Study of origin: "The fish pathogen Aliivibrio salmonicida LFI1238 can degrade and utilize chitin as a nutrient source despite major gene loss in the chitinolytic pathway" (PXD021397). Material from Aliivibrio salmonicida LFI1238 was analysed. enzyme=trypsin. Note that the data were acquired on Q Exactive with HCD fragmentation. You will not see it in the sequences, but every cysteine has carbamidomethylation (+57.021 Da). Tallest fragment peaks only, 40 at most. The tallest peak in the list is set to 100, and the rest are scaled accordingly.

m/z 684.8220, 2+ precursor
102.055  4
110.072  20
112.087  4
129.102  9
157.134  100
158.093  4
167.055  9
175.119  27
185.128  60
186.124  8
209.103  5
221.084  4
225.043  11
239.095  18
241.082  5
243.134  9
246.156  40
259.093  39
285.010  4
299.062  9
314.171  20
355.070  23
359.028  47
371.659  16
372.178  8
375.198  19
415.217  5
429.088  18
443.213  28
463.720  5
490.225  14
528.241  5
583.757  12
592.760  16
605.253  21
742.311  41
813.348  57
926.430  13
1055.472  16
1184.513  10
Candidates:
1. AIEEIAHDDEAR, confident, 99%
Modified residues: none; Precursor mass error: -1.7 ppm; Protein: Cbb3-type cytochrome c oxidase subunit (VSAL_I1566, B6ELT3); Taxon: Aliivibrio salmonicida; Observed mass: 1367.629 Da; Order not shown by the fragments: A1-I2
Peak annotations:
Imm-E: 102.055
Imm-H: 110.072
Imm-R-NH3: 112.087
a2: 157.134
y1-NH3: 158.093
y1: 175.119
b2: 185.128
int AH: 209.103
int EE-H2O: 241.082
int IE: 243.134
y2: 246.156
int EE: 259.093
b3: 314.171
y6++: 371.659
int IEE: 372.178
y3: 375.198
a4: 415.217
b4: 443.213
y8++: 463.720
y4: 490.225
y9++: 528.241
y10-H2O++: 583.757
y10++: 592.760
y5: 605.253
y6: 742.311
y7: 813.348
y8: 926.430
y9: 1055.472
y10: 1184.513